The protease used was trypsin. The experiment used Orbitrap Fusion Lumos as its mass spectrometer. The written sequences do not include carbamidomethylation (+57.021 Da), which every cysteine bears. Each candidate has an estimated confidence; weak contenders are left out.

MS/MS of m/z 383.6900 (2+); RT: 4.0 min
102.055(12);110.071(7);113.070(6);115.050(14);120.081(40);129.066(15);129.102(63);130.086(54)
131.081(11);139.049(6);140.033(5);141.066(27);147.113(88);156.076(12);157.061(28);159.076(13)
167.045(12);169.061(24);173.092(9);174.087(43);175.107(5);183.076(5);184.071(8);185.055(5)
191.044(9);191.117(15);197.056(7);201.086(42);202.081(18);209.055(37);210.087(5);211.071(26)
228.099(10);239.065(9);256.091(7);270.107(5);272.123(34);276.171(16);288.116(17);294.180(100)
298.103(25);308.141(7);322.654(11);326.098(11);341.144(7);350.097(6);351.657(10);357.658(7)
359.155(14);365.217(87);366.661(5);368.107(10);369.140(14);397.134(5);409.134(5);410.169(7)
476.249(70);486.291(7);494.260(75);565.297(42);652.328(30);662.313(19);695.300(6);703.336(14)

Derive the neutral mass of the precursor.
Neutral mass = 2 × (m/z − 1.00728) = 765.365 Da.

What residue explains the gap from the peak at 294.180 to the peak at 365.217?
The distance between the peaks is 71.037, which fits the residue mass of alanine (A), 71.037.

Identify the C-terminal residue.
Lysine, i.e. K.

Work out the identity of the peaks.
102.06 -> immonium E, 120.08 -> immonium F, 129.10 -> y1-H2O, 130.09 -> y1-NH3, 131.08 -> internal-SA-CO, 141.07 -> internal-SA-H2O, 147.11 -> y1, 159.08 -> internal-SA, 173.09 -> internal-AE-CO, 174.09 -> a2, 183.08 -> internal-AE-H2O, 184.07 -> b2-H2O, 185.06 -> b2-NH3, 201.09 -> internal-AE, 202.08 -> b2, 256.09 -> b3-NH3, 270.11 -> internal-SAE-H2O, 272.12 -> internal-AEA, 276.17 -> y2-H2O, 288.12 -> internal-SAE, 294.18 -> y2, 359.16 -> internal-SAEA, 365.22 -> y3, 476.25 -> y4-H2O, 494.26 -> y4, 565.30 -> y5, 652.33 -> y6

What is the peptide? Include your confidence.
NSAEAFK
Match confidence: secure
Alternative assignments: none